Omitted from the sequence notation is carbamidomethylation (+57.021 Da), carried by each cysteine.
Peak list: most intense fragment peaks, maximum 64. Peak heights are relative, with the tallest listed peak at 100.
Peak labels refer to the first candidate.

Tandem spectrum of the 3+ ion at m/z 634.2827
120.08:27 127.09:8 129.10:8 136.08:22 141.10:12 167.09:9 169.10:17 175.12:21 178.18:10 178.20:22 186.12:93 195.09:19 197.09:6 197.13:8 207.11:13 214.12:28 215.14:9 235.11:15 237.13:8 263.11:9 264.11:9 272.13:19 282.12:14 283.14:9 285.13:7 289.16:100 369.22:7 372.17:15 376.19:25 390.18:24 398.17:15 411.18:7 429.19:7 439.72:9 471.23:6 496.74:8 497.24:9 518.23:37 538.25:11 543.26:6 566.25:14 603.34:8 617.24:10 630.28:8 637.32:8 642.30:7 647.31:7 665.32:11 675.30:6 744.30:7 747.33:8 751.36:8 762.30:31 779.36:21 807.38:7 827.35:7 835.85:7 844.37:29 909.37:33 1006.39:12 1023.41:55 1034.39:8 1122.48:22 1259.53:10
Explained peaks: 175.12: y1 | 289.16: y2 | 518.23: y4 | 762.30: y6 | 909.37: y7 | 1023.41: y8 | 1122.48: y9 | 1259.53: y10 | 630.28: y10++ | 747.33: y12++ | 844.37: y14++ | 214.12: b2 | 642.30: b6 | 779.36: b7 | 390.18: b7++ | 439.72: b8++ | 496.74: b9++ | 272.13: y2-NH3 | 1006.39: y8-NH3 | 835.85: y14-NH3++ | 197.09: b2-NH3 | 186.12: a2 | 751.36: a7 | 167.09: int. GH-CO | 195.09: int. GH | 207.11: int. SF-CO | 235.11: int. SF | 264.11: int. GHS-H2O | 282.12: int. GHS | 285.13: int. FH | 372.17: int. HSF | 429.19: int. GHSF | 120.08: immonium F | 497.24: b9++ isotope
Sequence: NVGHSFHVNFEDNDNR 99%
Mods: none; Monoisotopic mass: 1899.8248 Da; Explained intensity: 70%; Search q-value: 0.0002; Protein: Carbonic anhydrase 1 (CA1, P00915); Protein positions: 62-77

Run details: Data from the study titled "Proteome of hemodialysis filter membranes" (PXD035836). Source organism: Homo sapiens. Sample details: material: hemodialysis membrane eluate; clinical group: end stage renal disease; treatment: hemodialysis; extract: chaotropic buffer elution; method: Orbitrap Fusion Lumos. Digestion protease: trypsin. Peptides were fragmented with HCD.